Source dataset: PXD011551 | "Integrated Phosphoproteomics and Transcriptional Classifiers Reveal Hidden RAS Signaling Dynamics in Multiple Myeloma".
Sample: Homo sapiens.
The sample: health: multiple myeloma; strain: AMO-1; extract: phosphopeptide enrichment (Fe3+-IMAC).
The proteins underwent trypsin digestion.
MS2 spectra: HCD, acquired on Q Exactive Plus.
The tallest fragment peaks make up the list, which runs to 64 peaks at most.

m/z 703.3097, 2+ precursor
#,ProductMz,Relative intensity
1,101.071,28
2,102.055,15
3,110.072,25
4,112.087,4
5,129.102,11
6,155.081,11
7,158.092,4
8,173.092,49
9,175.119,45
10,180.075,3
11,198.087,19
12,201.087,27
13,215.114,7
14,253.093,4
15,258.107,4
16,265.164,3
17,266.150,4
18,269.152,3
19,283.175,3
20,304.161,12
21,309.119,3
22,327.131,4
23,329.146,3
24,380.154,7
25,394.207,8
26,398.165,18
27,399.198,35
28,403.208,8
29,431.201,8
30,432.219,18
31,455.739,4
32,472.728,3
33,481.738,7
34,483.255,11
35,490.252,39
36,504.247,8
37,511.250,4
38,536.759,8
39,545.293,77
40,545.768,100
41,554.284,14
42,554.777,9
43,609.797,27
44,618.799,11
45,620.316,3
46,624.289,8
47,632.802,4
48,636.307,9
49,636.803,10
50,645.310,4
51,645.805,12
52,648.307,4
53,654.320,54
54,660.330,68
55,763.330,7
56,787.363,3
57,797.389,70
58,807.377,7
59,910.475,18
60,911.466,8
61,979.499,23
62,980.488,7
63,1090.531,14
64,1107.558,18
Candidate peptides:
1. AEQS[Phospho]LHDLQER (very strong)
Chemical formula: C54H89N18O24P | Calculated monoisotopic mass: 1404.6035 Da | Explained intensity: 59% | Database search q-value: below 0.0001 | Organism: Homo sapiens | Measured neutral mass: 1404.605 Da
Peak identities: 797.389 -> y6; 660.330 -> y5; 654.320 -> prec-H3PO4++; 173.092 -> a2; 175.119 -> y1; 490.252 -> y8-H3PO4++; 399.198 -> y6++; 101.071 -> immonium Q; 201.087 -> b2; 110.072 -> immonium H; 979.499 -> y8-H3PO4; 398.165 -> b4-H3PO4; 1107.558 -> y9-H3PO4; 910.475 -> y7; 432.219 -> y3; 102.055 -> immonium E; 554.284 -> y9-H3PO4++; 304.161 -> y2; 618.799 -> y10-H3PO4++; 763.330 -> b7-H3PO4; 455.739 -> y7++; 253.093 -> int. HD; 648.307 -> b6-H3PO4; 511.250 -> b5-H3PO4; 258.107 -> int. EQ; 112.087 -> immonium R-NH3; 158.092 -> y1-NH3; 329.146 -> b3